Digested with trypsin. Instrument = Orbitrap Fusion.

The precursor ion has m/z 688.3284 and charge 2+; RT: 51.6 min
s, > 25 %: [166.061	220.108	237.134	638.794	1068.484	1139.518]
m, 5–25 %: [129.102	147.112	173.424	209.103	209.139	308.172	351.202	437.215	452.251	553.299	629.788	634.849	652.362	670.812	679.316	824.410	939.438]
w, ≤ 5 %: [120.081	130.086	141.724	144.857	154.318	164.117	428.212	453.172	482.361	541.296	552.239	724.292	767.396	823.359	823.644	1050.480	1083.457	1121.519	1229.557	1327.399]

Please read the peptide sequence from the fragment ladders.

The precursor appears at m/z 688.3284 with charge 2+; its neutral mass is 1374.642 Da.

y ions read from the C-terminal end; the starting point is water plus a proton (19.018):
y1 147.112: +128.094 = K
y3 351.202: +204.090 = maybe F + G; order not shown
y4 452.251: +101.049 = T
y5 553.299: +101.048 = T
y6 652.362: +99.063 = V
y7 767.396: +115.034 = D
y8 824.410: +57.014 = G
y9 939.438: +115.028 = D
y10 1068.484: +129.046 = E
y11 1139.518: +71.034 = A
Last y -> MH+ (whole peptide): 236.13 = maybe H + V; order not shown

For the b series, read from the N-terminus and start from a proton (1.007):
b2 237.134: +236.127 = maybe H + V; order not shown
b3 308.172: +71.038 = A
b4 437.215: +129.043 = E
b5 552.239: +115.024 = D
b7 724.292: +172.053 = maybe D + G; order not shown
b8 823.359: +99.067 = V
b 1229.557: +406.198 = a stretch of undetermined residues
Gap from the last b ion to MH+ - H2O: 128.08 = K

Reading, N- to C-terminus: [236.127 Da]AEDGDVTT[204.090 Da]K (unresolved stretches are given as masses).

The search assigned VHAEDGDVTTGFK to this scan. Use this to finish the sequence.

VH accounts for the 236.127 gap (calc. 236.127).
GF accounts for the 204.090 gap (calc. 204.090).
Its calculated mass is 1374.642 Da, and the precursor gives 1374.642.

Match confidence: very strong, 99%
Ion assignments: 147.112 y1 +K, 351.202 y3 +GF, 452.251 y4 +T, 553.299 y5 +T, 652.362 y6 +V, 767.396 y7 +D, 824.410 y8 +G, 939.438 y9 +D, 1068.484 y10 +E, 1139.518 y11 +A, 638.794 y12²⁺ +H, 237.134 b2 +VH, 308.172 b3 +A, 437.215 b4 +E, 552.239 b5 +D, 724.292 b7 +GD, 823.359 b8 +V, 1229.557 b12, 129.102 y1-H2O, 130.086 y1-NH3, 1050.480 y10-H2O, 1121.519 y11-H2O, 629.788 y12-H2O²⁺, 209.139 a2, 679.316 precursor-H2O²⁺, 209.103 HA internal, 453.172 HAED internal, 120.081 imm. F